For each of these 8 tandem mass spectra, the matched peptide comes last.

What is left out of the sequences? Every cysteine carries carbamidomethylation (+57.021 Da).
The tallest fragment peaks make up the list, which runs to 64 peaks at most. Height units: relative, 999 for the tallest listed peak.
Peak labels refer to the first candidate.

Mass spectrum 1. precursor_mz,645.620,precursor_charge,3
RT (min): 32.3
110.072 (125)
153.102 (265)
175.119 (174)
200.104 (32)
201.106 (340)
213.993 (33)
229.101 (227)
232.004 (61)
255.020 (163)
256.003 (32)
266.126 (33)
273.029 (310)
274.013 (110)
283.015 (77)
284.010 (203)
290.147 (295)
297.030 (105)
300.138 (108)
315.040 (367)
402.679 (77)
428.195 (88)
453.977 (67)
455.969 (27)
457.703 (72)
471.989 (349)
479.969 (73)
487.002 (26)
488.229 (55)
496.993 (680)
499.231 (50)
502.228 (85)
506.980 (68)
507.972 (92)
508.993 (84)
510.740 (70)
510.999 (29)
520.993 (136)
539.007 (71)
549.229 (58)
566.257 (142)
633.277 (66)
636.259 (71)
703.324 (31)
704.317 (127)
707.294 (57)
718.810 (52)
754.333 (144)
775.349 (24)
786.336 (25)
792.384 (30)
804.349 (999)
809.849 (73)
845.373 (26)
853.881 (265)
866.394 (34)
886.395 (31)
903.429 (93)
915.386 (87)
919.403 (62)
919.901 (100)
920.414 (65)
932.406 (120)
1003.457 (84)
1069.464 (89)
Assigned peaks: 110.07 = imm H | 175.12 = y1 | 200.10 = internal AQ | 201.11 = a2 | 229.10 = b2 | 266.13 = internal HQ | 290.15 = y2 | 300.14 = b3 | 402.68 = y8++ | 428.20 = b4 | 457.70 = y9-H2O++ | 499.23 = b5 | 502.23 = b9++ | 549.23 = y5 | 566.26 = b10++ | 636.26 = y6 | 703.32 = b7 | 707.29 = y7 | 718.81 = y13++ | 754.33 = y14++ | 786.34 = y8-H2O | 804.35 = y8 | 809.85 = y15-NH3++ | 845.37 = y16-NH3++ | 853.88 = y16++ | 866.39 = b8 | 915.39 = y9-NH3 | 919.40 = y17++ | 919.90 = y17++ iso1 | 932.41 = y9 | 1003.46 = b9 | 1069.46 = y10
Ranked matches:
1. PMAQAGFYHQPASSGDDR - 99%
PTMs: none
Explained intensity: 51%
Protein match: Dual E2 ubiquitin-conjugating enzyme/E3 ubiquitin-protein ligase BIRC6 (BIRC6, Q9NR09)
Residues: 308-325
Measured neutral mass: 1933.838 Da

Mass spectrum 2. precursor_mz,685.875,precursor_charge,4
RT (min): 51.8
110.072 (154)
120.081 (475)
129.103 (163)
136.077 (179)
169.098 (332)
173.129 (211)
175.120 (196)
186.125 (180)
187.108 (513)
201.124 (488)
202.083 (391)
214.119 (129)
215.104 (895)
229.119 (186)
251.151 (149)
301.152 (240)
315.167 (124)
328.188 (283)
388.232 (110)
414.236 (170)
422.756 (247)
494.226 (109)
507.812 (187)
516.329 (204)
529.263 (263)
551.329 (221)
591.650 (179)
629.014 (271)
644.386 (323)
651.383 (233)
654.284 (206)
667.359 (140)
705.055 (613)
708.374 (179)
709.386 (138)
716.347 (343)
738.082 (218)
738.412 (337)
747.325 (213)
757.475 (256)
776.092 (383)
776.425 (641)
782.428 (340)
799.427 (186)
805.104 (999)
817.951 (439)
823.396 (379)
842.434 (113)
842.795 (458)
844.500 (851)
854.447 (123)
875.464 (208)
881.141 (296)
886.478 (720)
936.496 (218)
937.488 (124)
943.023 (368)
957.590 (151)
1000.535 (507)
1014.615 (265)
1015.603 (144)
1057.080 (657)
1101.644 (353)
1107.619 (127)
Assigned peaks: 110.07 = imm H | 120.08 = imm F | 187.11 = a2 | 214.12 = internal NV | 215.10 = b2 | 229.12 = internal DL | 328.19 = b3 | 422.76 = y7++ | 507.81 = y9++ | 529.26 = b5 | 551.33 = y10++ | 629.01 = y17+++ | 651.38 = y12++ | 667.36 = y18+++ | 705.06 = y19+++ | 738.08 = y20+++ | 738.41 = y20+++ iso1 | 757.48 = y6 | 776.09 = y21+++ | 776.43 = y21+++ iso1 | 782.43 = y14++ | 805.10 = y22+++ | 817.95 = y15++ | 842.80 = y23+++ | 881.14 = y24+++ | 886.48 = y16++ | 943.02 = y17++ | 957.59 = y8 | 1000.54 = y18++ | 1014.62 = y9 | 1057.08 = y19++ | 1101.64 = y10
Ranked matches:
1. VDLSNVLDLHAFDSLSGISLQKKLQ - 90%
PTMs: none
Explained intensity: 63%
Measured neutral mass: 2739.471 Da

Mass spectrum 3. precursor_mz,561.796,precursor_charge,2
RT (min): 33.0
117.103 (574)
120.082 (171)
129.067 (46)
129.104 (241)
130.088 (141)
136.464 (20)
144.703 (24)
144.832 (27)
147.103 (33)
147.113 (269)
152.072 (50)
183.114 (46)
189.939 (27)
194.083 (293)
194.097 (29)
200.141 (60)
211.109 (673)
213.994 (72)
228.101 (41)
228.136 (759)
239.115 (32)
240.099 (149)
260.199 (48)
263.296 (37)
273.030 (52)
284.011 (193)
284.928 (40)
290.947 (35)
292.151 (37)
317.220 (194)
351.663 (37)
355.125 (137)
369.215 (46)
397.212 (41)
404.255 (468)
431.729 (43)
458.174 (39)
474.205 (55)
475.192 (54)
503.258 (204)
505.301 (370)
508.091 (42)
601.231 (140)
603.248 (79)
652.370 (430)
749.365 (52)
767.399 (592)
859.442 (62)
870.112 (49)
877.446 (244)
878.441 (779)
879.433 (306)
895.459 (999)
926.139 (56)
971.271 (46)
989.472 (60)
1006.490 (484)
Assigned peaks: 120.08 = imm F | 129.10 = y1-H2O | 130.09 = y1-NH3 | 147.11 = y1 | 200.14 = a2 | 211.11 = b2-NH3 | 228.14 = b2 | 260.20 = y2 | 317.22 = y3 | 404.26 = y4 | 503.26 = y9-H2O++ | 505.30 = y5 | 652.37 = y6 | 767.40 = y7 | 877.45 = y8-H2O | 895.46 = y8 | 1006.49 = y9-NH3
Ranked matches:
1. VQQDFTSGLK - 99%
PTMs: none
Explained intensity: 61%
Protein match: Dysbindin (DTNBP1, Q96EV8)
Residues: 12-21
Measured neutral mass: 1121.577 Da

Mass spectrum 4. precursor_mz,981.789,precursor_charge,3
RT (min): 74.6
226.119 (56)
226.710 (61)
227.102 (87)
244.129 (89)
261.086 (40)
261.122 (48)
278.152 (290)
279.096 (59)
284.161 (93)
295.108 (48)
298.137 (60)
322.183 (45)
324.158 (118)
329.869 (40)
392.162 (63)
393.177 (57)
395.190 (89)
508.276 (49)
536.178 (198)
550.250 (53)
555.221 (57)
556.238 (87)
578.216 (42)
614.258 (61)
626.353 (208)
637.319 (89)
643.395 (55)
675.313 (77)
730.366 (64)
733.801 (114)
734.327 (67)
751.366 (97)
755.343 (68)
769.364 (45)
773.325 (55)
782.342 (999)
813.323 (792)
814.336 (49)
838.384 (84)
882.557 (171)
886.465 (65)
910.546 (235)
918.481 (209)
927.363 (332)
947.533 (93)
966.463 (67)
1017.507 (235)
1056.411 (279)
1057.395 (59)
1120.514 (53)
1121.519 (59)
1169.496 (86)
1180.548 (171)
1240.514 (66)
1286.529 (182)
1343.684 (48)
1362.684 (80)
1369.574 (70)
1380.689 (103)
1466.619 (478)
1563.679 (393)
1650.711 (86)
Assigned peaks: 227.10 = internal PE | 244.13 = internal DK | 261.12 = y2-NH3 | 278.15 = y2 | 279.10 = internal YD | 284.16 = internal PVS | 295.11 = internal YM | 298.14 = internal PEA | 392.16 = internal PYM | 393.18 = y3 | 395.19 = internal PPEA | 508.28 = internal PPEAL | 536.18 = internal PCYD | 556.24 = y4 | 626.35 = b6 | 637.32 = internal PPEALE | 675.31 = internal PVSPYM | 730.37 = b13-H2O++ | 755.34 = internal PYMYIS | 773.33 = y13-H2O++ | 782.34 = y13++ | 813.32 = y6 | 886.47 = b8 | 927.36 = y7 | 1017.51 = b9 | 1056.41 = y8 | 1169.50 = y9 | 1180.55 = b10 | 1240.51 = y10 | 1362.68 = b12-H2O | 1369.57 = y11 | 1380.69 = b12 | 1466.62 = y12 | 1563.68 = y13 | 1650.71 = y14
Ranked matches:
1. VDKPVSPYMYISPPEALENPCYDMK - 99%
PTMs: only the fixed ones
Explained intensity: 73%
Protein match: Integrin beta-3 (ITGB3, P05106)
Residues: 183-207
Measured neutral mass: 2942.345 Da

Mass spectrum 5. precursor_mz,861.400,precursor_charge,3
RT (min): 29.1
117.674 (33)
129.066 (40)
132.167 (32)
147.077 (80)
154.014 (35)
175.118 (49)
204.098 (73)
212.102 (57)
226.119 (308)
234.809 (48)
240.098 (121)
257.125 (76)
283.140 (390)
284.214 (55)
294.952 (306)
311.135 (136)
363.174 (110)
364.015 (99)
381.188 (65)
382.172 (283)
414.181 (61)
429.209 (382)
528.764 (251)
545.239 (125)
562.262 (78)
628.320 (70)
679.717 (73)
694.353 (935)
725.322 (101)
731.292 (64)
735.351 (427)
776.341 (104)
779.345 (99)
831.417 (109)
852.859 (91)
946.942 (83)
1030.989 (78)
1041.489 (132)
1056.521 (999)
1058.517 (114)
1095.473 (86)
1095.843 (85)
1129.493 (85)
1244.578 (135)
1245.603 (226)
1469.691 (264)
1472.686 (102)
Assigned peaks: 129.07 = y1-H2O | 147.08 = y1 | 204.10 = y2 | 226.12 = internal PQ | 240.10 = b2-NH3 | 257.13 = b2 | 283.14 = internal PQG | 311.14 = b3-NH3 | 381.19 = b4-H2O | 382.17 = b4-NH3 | 414.18 = internal PQGM | 429.21 = y4 | 528.76 = y10++ | 545.24 = b5-NH3 | 562.26 = b5 | 628.32 = internal PQHPPA | 694.35 = y7 | 725.32 = b6 | 735.35 = y14++ | 779.35 = b7-NH3 | 831.42 = y8 | 1041.49 = b19++ | 1056.52 = y10 | 1095.47 = b10-NH3 | 1244.58 = y12 | 1469.69 = y14
Ranked matches:
1. QQAAYYAQTSPQGMPQHPPAPQGQ isolated at M+1 - 85%
PTMs: none
Explained intensity: 75%
Protein match: Far upstream element-binding protein 1 (FUBP1, Q96AE4)
Residues: 621-644
Measured neutral mass: 2581.178 Da (M+1 peak)

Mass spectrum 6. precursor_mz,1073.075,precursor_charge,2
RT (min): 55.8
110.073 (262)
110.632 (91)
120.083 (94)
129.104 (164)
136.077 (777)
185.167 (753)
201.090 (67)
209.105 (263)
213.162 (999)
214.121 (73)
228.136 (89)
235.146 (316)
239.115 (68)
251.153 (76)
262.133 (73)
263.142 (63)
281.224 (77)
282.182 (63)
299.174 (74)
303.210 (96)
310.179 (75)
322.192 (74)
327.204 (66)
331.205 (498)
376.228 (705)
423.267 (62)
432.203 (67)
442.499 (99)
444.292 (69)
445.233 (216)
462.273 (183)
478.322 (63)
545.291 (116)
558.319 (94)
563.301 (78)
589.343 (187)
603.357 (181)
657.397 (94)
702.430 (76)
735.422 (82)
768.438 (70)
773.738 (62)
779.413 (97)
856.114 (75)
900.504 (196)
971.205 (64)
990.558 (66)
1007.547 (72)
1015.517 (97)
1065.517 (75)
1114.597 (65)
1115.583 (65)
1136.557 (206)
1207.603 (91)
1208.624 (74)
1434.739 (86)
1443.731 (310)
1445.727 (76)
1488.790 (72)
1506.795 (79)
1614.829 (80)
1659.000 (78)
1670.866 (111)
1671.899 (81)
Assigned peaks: 110.07 = imm H | 120.08 = imm F | 136.08 = imm Y | 185.17 = a2 | 201.09 = internal AE | 209.11 = internal HA | 213.16 = b2 | 214.12 = internal VGG | 228.14 = internal GGL | 235.15 = internal YV-CO | 251.15 = internal LH | 263.14 = internal YV | 299.17 = internal GGLA | 322.19 = internal LHA | 376.23 = b3 | 445.23 = y4 | 478.32 = internal KVLH | 558.32 = y5 | 589.34 = b6 | 702.43 = b7 | 768.44 = y7-NH3 | 900.50 = y8 | 1114.60 = y10 | 1443.73 = y13 | 1488.79 = b14 | 1670.87 = y16
Ranked matches:
1. VLYVGGLAEEVDDKVLHAAF - 90%
PTMs: none
Explained intensity: 62%
Protein match: Peptidyl-prolyl cis-trans isomerase E (PPIE, Q9UNP9)
Residues: 7-26
Measured neutral mass: 2144.135 Da

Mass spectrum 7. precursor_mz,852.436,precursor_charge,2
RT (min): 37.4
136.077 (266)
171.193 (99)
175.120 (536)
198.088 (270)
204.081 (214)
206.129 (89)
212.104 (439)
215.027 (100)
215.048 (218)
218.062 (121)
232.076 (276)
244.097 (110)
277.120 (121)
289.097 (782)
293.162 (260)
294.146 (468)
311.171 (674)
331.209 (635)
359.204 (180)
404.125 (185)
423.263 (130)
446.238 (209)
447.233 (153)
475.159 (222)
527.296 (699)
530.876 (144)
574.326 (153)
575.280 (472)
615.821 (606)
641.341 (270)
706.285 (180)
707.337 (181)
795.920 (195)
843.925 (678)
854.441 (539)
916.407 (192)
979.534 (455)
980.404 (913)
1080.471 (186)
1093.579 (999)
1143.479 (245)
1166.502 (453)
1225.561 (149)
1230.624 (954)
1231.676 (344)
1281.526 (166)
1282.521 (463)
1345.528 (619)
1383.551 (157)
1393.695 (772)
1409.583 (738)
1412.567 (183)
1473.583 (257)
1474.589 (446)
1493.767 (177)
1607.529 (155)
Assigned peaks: 136.08 = imm Y | 175.12 = y1 | 212.10 = b2 | 293.16 = b3-H2O | 294.15 = b3-NH3 | 311.17 = b3 | 359.20 = y3 | 527.30 = y5 | 615.82 = y11++ | 641.34 = y6 | 843.93 = prec-NH3++ | 979.53 = y9 | 1093.58 = y10 | 1230.62 = y11 | 1393.70 = y12
Ranked matches:
1. NPVYHNQPLNPAPSR - 99%
PTMs: none
Explained intensity: 41%
Protein match: Epidermal growth factor receptor (EGFR, P00533)
Residues: 1107-1121
Measured neutral mass: 1702.857 Da

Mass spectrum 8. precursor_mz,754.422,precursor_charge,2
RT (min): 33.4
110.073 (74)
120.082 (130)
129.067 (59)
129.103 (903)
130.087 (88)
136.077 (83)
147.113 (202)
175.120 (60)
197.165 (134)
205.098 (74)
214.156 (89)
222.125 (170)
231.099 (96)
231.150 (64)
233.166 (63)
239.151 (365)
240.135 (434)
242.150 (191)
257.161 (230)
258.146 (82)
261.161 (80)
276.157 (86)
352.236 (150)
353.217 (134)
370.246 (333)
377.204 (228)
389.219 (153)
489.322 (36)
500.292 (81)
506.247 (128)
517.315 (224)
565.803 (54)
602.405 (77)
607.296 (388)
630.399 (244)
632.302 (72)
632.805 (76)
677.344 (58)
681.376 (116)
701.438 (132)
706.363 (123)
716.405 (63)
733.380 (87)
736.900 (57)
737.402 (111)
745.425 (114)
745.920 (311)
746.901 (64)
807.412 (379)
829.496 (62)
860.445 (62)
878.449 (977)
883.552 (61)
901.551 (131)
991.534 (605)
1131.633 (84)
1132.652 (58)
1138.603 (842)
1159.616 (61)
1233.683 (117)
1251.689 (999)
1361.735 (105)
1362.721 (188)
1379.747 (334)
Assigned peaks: 120.08 = imm F | 129.10 = y1-H2O | 130.09 = y1-NH3 | 147.11 = y1 | 214.16 = internal QL-CO | 231.10 = internal TE | 233.17 = internal LF-CO | 239.15 = b2-H2O | 240.14 = b2-NH3 | 242.15 = internal QL | 257.16 = b2 | 258.15 = y2-H2O | 261.16 = internal LF | 276.16 = y2 | 352.24 = b3-H2O | 353.22 = b3-NH3 | 370.25 = b3 | 377.20 = y3 | 389.22 = internal QLF | 489.32 = a4 | 500.29 = b4-NH3 | 506.25 = y4 | 517.32 = b4 | 602.41 = a5 | 607.30 = y5 | 630.40 = b5 | 681.38 = b12++ | 701.44 = b6 | 706.36 = y6 | 745.43 = prec-H2O++ | 807.41 = y7 | 860.45 = y8-H2O | 878.45 = y8 | 901.55 = b8 | 991.53 = y9 | 1138.60 = y10 | 1233.68 = y11-H2O | 1251.69 = y11 | 1361.74 = b12 | 1362.72 = y12-NH3 | 1379.75 = y12
Ranked matches:
1. KQLFIATVTETEK - 99%
PTMs: none
Explained intensity: 84%
Measured neutral mass: 1506.829 Da

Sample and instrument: The sample was prepared from Homo sapiens. Ion dissociation was performed by HCD.